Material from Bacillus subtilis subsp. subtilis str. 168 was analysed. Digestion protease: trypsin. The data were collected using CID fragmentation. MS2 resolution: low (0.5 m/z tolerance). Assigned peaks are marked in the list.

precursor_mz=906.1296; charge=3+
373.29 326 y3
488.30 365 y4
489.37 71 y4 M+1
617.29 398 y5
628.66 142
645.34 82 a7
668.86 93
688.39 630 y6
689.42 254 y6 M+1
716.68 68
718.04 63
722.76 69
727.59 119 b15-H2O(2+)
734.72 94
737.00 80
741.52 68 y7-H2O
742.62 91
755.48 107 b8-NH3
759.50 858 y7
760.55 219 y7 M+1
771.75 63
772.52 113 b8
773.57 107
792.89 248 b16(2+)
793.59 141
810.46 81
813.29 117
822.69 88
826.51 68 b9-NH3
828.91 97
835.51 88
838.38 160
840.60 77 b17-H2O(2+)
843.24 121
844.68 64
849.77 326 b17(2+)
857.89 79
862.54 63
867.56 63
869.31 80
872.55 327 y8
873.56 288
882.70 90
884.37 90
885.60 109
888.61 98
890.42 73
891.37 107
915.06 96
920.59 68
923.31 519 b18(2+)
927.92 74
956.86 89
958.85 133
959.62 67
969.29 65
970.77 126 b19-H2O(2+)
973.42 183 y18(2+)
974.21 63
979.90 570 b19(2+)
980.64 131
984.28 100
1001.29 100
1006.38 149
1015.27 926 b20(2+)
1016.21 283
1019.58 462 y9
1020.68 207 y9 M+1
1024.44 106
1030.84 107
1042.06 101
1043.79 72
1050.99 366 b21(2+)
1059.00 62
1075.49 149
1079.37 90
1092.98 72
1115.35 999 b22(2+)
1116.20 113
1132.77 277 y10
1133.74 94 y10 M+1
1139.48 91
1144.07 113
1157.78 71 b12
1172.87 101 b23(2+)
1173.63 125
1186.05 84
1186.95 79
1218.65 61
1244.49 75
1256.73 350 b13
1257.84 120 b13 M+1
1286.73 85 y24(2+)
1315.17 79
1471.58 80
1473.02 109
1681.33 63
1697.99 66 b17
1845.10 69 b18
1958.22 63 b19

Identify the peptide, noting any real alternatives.
GSAIDDNVANSIVSQLLFLAAEDPEK
Certainty: 0.99

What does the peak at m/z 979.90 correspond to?
The ion b19(2+) accounts for m/z 979.90: the first 19 residues (GSAIDDNVANSIVSQLLFL), charge 2+.

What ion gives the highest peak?
Peak at m/z 1115.35, assigned b22(2+): the first 22 residues (GSAIDDNVANSIVSQLLFLAAE), charge 2+.

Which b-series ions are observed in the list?
b8, b12, b13, b16, b17, b18, b19, b20, b21, b22 and b23.